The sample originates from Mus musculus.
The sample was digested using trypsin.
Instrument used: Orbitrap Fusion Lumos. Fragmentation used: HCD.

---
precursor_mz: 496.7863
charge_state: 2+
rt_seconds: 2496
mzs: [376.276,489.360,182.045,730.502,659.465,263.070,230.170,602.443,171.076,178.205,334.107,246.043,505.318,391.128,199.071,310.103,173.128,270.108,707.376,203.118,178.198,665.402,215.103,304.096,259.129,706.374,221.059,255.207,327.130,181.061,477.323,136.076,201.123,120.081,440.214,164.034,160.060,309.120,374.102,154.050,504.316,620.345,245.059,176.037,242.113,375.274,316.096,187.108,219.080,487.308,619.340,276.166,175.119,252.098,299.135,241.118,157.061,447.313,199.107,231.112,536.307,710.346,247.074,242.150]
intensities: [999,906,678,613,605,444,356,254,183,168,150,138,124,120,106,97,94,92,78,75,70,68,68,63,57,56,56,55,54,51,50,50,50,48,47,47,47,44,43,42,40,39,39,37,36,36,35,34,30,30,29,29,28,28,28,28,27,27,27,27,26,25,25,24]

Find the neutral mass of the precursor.
Neutral mass: 991.558 Da; formula: (m/z − 1.00728) × 2.

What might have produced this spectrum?
[Acetyl]-M[Oxidation]SGGLLK[TMT6plex]
Posterior probability: 95%

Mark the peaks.
376.276 y(1) | 489.360 y(2) | 659.465 y(4) | 230.170 intact tag | 602.443 y(3) | 334.107 b(3) | 391.128 b(4) | 270.108 b(3)-CH4SO | 327.130 b(4)-CH4SO | 440.214 b(5)-CH4SO | 316.096 b(3)-H2O

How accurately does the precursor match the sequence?
That is an error of +0.5 ppm, since the calculated m/z is 496.7860.

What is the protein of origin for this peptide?
Nuclear cap-binding protein subunit 2 (Ncbp2, Q9CQ49), residues 1 to 7.

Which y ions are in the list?
y1, y2, y3 and y4.

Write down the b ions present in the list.
b3 and b4.